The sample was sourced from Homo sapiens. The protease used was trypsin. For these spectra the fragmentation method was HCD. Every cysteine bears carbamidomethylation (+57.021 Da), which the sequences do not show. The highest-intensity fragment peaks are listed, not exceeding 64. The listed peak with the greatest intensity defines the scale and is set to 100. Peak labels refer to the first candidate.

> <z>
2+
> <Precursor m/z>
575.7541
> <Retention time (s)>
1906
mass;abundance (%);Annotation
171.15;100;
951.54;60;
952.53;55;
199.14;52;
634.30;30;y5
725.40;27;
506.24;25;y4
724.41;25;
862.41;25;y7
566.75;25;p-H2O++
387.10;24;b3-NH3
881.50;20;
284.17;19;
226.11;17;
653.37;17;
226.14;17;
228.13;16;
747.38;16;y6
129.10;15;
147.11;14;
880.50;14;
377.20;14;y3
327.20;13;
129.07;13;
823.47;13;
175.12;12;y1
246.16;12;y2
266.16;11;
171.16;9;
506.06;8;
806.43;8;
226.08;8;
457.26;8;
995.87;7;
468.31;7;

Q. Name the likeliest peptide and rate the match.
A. QCDLQEMAR (prob. 0.99)